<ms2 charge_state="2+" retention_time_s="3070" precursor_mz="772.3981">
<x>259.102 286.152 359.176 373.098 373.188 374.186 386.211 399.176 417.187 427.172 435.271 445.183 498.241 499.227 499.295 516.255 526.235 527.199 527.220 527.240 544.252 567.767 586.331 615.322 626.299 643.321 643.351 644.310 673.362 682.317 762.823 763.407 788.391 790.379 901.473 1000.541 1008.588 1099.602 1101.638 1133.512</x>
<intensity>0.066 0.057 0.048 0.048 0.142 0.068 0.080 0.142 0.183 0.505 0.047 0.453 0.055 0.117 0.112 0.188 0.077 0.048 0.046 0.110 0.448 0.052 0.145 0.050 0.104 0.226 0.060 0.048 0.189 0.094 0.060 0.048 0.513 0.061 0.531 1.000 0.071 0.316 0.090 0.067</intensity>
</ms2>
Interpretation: (+57.02)-GGSWVVIDSSINPR (0.70)
Identified fragments: {"386.211": "y(3)", "499.295": "y(4)", "586.331": "y(5)", "673.362": "y(6)", "788.391": "y(7)", "901.473": "y(8)", "1000.541": "y(9)", "1099.602": "y(10)", "643.351": "y(11)(2+)", "259.102": "b(3)", "445.183": "b(4)", "544.252": "b(5)", "643.321": "b(6)", "427.172": "b(4)-H2O", "526.235": "b(5)-H2O", "417.187": "a(4)", "516.255": "a(5)", "615.322": "a(6)", "373.188": "internal-SWV"}

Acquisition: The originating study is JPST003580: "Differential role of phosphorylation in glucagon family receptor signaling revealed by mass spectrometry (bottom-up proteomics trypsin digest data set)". The sample derives from Homo sapiens. The sample: strain: FreeStyle 293-F; material: cells; treatment: vehicle (DMSO); time: 10 min. Digestion of the proteins employed trypsin.